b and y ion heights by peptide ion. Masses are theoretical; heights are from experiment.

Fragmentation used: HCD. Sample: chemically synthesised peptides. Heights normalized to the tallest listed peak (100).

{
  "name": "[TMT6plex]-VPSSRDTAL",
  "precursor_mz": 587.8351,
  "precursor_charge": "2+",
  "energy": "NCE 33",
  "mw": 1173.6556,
  "mz": [132.102, 203.139, 329.239, 378.732, 423.719, 436.245, 486.769, 522.288, 600.355, 749.379, 846.432],
  "h": [3, 6, 100, 10, 3, 27, 7, 12, 3, 1, 90],
  "assignment": ["y1", "y2", "b1", "b5++", "y8++", "b6++", "b7++", "b8++", "b4", "y7", "y8"]
}

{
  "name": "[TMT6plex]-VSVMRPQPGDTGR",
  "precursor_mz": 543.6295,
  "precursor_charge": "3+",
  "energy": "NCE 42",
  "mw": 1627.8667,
  "mz": [175.119, 232.140, 301.648, 329.239, 333.188, 401.744, 416.271, 448.215, 505.237, 514.300, 515.339, 591.337, 602.289, 646.380, 648.850, 650.825, 699.374, 727.885, 730.348, 827.401],
  "h": [54, 4, 3, 14, 100, 9, 28, 2, 7, 15, 42, 3, 49, 19, 41, 8, 5, 5, 3, 50],
  "assignment": ["y1", "y2", "y6++", "b1", "y3", "b5++", "b2", "y4", "y5", "b7++", "b3", "b9++", "y6", "b4", "b10++", "y12++", "b11++", "b12++", "y7", "y8"]
}

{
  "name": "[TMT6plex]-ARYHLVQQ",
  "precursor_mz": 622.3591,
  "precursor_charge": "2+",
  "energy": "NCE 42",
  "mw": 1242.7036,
  "mz": [147.076, 275.135, 379.219, 435.761, 457.308, 485.295, 549.325, 620.372, 757.431, 870.515],
  "h": [21, 11, 100, 70, 13, 32, 25, 10, 39, 14],
  "assignment": ["y1", "y2", "b4++", "b5++", "b2", "b6++", "b7++", "b3", "b4", "b5"]
}

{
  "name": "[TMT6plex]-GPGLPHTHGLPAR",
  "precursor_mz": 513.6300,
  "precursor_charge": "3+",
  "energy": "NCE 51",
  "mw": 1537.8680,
  "mz": [172.108, 175.119, 246.156, 287.192, 325.690, 343.209, 384.244, 394.734, 441.266, 456.293, 513.314, 542.298, 554.350, 650.373, 751.421, 788.462, 888.480, 985.533],
  "h": [3, 43, 2, 33, 4, 20, 6, 2, 100, 6, 38, 1, 80, 12, 8, 2, 1, 1],
  "assignment": ["y3++", "y1", "y2", "b1", "y6++", "y3", "b2", "b6++", "b3", "y4", "y5", "b9++", "b4", "y6", "y7", "b6", "y8", "y9"]
}

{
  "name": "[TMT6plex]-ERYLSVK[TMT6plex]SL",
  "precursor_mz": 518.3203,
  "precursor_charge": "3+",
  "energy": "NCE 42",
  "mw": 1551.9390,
  "mz": [132.102, 219.134, 258.161, 339.692, 359.213, 396.234, 439.750, 489.285, 515.314, 576.392, 597.874, 667.913, 675.460, 678.377, 762.492, 791.461, 875.576, 878.493, 977.562, 1038.640],
  "h": [18, 30, 60, 11, 20, 14, 26, 17, 15, 100, 14, 5, 28, 5, 60, 7, 15, 16, 26, 11],
  "assignment": ["y1", "y2", "b2++", "b3++", "b1", "b4++", "b5++", "b6++", "b2", "y3", "y8++", "b7++", "y4", "b3", "y5", "b4", "y6", "b5", "b6", "y7"]
}

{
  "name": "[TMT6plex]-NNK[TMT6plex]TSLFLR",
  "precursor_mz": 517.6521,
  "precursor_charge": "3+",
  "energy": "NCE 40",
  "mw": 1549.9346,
  "mz": [175.119, 288.203, 344.213, 408.261, 435.271, 458.256, 458.784, 502.300, 547.350, 548.355, 558.843, 604.372, 632.377, 635.388, 736.435, 916.562, 1003.594, 1116.678],
  "h": [100, 7, 16, 13, 9, 9, 16, 91, 5, 7, 75, 12, 39, 12, 15, 1, 2, 2],
  "assignment": ["y1", "y2", "b1", "b3++", "y3", "b2", "b4++", "b5++", "y7++", "y4", "b6++", "y8++", "b7++", "y5", "y6", "b4", "b5", "b6"]
}

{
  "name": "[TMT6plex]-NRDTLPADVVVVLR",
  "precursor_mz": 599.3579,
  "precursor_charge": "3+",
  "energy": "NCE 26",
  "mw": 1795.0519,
  "mz": [175.119, 250.661, 288.203, 308.174, 358.698, 387.271, 415.240, 463.766, 484.300, 486.340, 499.285, 556.799, 585.408, 606.333, 655.867, 684.477, 705.401, 754.935, 799.504, 811.477, 829.473, 870.541, 967.594, 1181.725],
  "h": [24, 3, 2, 25, 10, 4, 25, 8, 25, 13, 10, 100, 10, 22, 29, 40, 31, 25, 10, 10, 9, 6, 21, 6],
  "assignment": ["y1", "b2++", "y2", "b3++", "b4++", "y3", "b5++", "b6++", "y9++", "y4", "b7++", "b8++", "y5", "b9++", "b10++", "y6", "b11++", "b12++", "y7", "b13++", "b5", "y8", "y9", "y11"]
}

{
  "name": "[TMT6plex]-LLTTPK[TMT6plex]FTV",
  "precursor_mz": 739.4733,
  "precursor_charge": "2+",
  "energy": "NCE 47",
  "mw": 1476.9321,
  "mz": [219.134, 343.254, 456.338, 556.876, 557.386, 658.434, 723.460, 820.513, 921.561],
  "h": [1, 100, 47, 3, 32, 12, 5, 18, 2],
  "assignment": ["y2", "b1", "b2", "b6++", "b3", "b4", "y4", "y5", "y6"]
}

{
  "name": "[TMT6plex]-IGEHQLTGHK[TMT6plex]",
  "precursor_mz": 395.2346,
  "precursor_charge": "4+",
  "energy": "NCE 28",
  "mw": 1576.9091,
  "mz": [257.171, 285.682, 333.692, 336.206, 343.254, 350.540, 376.276, 392.748, 393.554, 397.722, 400.276, 401.554, 412.561, 454.264, 456.777, 504.787, 513.335, 525.306, 529.318, 533.298, 570.356, 618.338, 666.377, 671.404, 784.488, 794.436],
  "h": [43, 17, 29, 22, 5, 19, 100, 30, 1, 66, 15, 8, 1, 8, 15, 3, 8, 10, 67, 19, 10, 3, 15, 7, 2, 2],
  "assignment": ["y2++", "y3++", "b4++", "y4++", "b1", "y7+++", "y1", "y5++", "y8+++", "b5++", "b2", "b9+++", "y9+++", "b6++", "y6++", "b7++", "y2", "y7++", "b3", "b8++", "y3", "y9++", "b4", "y4", "y5", "b5"]
}

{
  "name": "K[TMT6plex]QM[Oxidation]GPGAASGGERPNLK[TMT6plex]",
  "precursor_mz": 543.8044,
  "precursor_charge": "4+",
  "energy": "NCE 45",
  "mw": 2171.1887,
  "mz": [317.183, 350.731, 376.276, 428.782, 486.324, 489.360, 521.814, 550.325, 593.841, 603.403, 629.359, 633.359, 664.878, 690.381, 693.389, 700.456, 741.915, 770.426, 1186.674],
  "h": [12, 5, 34, 11, 100, 12, 3, 21, 43, 10, 46, 6, 20, 9, 52, 60, 16, 16, 4],
  "assignment": ["b3++", "y4++", "y1", "y5++", "b2", "y2", "y7++", "y8++", "y9++", "y3", "y10++", "b3", "y11++", "b4", "y12++", "y4", "y13++", "y14++", "y9"]
}

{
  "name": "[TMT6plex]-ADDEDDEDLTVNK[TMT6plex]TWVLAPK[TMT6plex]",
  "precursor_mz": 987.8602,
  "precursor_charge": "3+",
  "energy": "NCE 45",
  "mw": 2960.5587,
  "mz": [301.207, 376.276, 416.234, 473.328, 531.261, 544.366, 657.450, 660.304, 756.518, 775.331, 890.358, 959.968, 1010.492, 1019.400, 1043.645, 1134.427, 1247.511, 1348.559, 1561.670],
  "h": [16, 40, 36, 100, 48, 21, 10, 13, 3, 28, 37, 3, 2, 9, 2, 56, 7, 4, 2],
  "assignment": ["b1", "y1", "b2", "y2", "b3", "y3", "y4", "b4", "y5", "b5", "b6", "b13++", "b14++", "b7", "y7", "b8", "b9", "b10", "b12"]
}

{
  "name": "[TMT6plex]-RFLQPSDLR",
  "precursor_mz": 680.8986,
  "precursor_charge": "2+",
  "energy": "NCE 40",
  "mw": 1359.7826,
  "mz": [175.119, 288.203, 387.745, 479.787, 537.301, 587.315, 646.424, 774.482, 828.457, 975.526, 1073.594],
  "h": [48, 100, 2, 7, 13, 5, 5, 8, 3, 10, 32],
  "assignment": ["y1", "y2", "b4++", "b6++", "b7++", "y5", "b3", "b4", "y7", "y8", "b7"]
}

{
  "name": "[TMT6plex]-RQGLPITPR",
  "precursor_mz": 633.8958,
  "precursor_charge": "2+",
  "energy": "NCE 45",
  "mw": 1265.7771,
  "mz": [175.119, 272.172, 342.721, 373.219, 386.271, 391.248, 447.790, 498.314, 571.351, 583.356, 684.435, 753.462, 781.488, 881.520, 894.572],
  "h": [100, 40, 18, 6, 25, 64, 13, 7, 10, 20, 23, 11, 6, 18, 7],
  "assignment": ["y1", "y2", "b4++", "y3", "b1", "b5++", "b6++", "b7++", "b3", "y5", "b4", "y7", "b5", "y8", "b6"]
}

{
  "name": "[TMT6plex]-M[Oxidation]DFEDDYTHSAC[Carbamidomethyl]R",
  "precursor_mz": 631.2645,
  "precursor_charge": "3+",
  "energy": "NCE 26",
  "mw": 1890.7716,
  "mz": [175.119, 315.642, 335.150, 366.166, 406.187, 447.698, 492.233, 493.219, 505.211, 562.725, 630.278, 639.301, 700.287, 700.780, 731.325, 743.803, 768.344, 883.370, 894.389, 998.397, 1161.461, 1262.508],
  "h": [25, 92, 8, 40, 25, 63, 23, 100, 64, 18, 89, 19, 21, 35, 48, 13, 24, 33, 10, 77, 19, 29],
  "assignment": ["y1", "y5++", "y2", "y6++", "y3", "y7++", "b2", "y4", "y8++", "y9++", "y5", "b3", "b9++", "y11++", "y6", "b10++", "b4", "b5", "y7", "b6", "b7", "b8"]
}